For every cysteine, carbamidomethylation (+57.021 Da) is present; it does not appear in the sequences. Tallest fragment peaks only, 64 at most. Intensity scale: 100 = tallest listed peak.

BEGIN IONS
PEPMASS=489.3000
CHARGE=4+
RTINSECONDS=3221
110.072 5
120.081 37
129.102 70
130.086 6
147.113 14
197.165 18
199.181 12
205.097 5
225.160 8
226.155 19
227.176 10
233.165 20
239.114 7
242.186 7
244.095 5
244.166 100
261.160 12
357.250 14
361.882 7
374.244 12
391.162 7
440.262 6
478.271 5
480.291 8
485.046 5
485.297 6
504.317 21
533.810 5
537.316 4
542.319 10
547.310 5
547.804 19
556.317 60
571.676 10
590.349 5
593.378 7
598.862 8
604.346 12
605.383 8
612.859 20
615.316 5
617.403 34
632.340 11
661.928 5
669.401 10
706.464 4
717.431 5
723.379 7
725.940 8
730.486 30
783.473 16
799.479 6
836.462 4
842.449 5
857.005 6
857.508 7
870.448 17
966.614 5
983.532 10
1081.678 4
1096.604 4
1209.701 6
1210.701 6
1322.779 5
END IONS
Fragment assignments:
147.113: y1 +K
244.166: y2 +P
357.250: y3 +L
504.317: y4 +F
617.403: y5 +L
730.486: y6 +L
1081.678: y9 +THI
661.928: y11^2+ +IK
783.473: y14^2+ +GGE
857.005: y15^2+ +F
571.676: y15^3+
242.186: b2 +KI
632.340: b6
556.317: b10^2+
612.859: b11^2+ +I
669.401: b12^2+ +L
725.940: b13^2+ +L
799.479: b14^2+ +F
129.102: y1-18
130.086: y1-17
226.155: y2-18
225.160: b2-17
615.316: b6-17
547.310: b10-18^2+
547.804: b10-17^2+
604.346: b11-17^2+
717.431: b13-17^2+
485.046: prec-17^4+
199.181: int IL-28
205.097: int FG
227.176: int IL
233.165: int IF-28
239.114: int TH
244.095: int GGE
261.160: int IF
374.244: int LLF
391.162: int FGGE
480.291: int IKTH
110.072: imm(H)
120.081: imm(F)
485.297: prec-17^4+ isotope
857.508: y15^2+ isotope
Best hit: KIFGGEIKTHILLFLPK [highly likely]
Modified residues: none; Formula: C96H156N22O21; Monoisotopic mass: 1953.1815 Da; Mass error: -5.4 ppm; Bond coverage: 11 of 16; Protein: Protein disulfide-isomerase (P4HB, P07237); Residues: 247-263; Species: Homo sapiens

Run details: Sample source (organism): Homo sapiens. Frag. method: HCD.